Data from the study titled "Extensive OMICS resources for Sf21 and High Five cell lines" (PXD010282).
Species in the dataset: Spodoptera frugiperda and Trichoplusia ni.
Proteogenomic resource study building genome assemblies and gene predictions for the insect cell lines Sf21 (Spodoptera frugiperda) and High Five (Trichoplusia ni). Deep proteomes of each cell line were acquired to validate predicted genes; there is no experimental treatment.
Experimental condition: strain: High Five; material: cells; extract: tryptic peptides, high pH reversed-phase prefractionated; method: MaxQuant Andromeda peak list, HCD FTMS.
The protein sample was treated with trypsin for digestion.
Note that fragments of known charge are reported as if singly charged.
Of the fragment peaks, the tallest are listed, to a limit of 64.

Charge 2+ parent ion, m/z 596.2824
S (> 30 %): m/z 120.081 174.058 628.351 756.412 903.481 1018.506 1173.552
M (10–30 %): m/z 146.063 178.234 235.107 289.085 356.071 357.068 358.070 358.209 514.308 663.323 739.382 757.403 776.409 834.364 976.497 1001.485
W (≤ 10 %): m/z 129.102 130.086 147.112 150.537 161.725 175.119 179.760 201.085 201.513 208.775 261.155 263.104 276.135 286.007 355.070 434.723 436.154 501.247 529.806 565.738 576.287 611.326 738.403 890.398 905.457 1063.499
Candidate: [Acetyl]-MDFQNRPGGK - confident
PTMs: acetylation on the N-terminus
Monoisotopic mass: 1190.5502 Da
Error: +0.0 ppm
Share of listed intensity explained: 70%
Bonds covered: 8 of 9
Precursor neutral mass: 1190.550 Da
Interpreted peaks: 120.081 imm. F | 129.102 y1-H2O | 130.086 y1-NH3 | 146.063 a1 | 147.112 y1 | 174.058 b1 | 235.107 int DF-CO | 261.155 y3 | 263.104 int DF | 276.135 int FQ | 289.085 b2 | 358.209 y4 | 436.154 b3 | 501.247 y9-NH3 2+ | 514.308 y5 | 611.326 y6-NH3 | 628.351 y6 | 739.382 y7-NH3 | 756.412 y7 | 834.364 b6 | 903.481 y8 | 1001.485 y9-NH3 | 1018.506 y9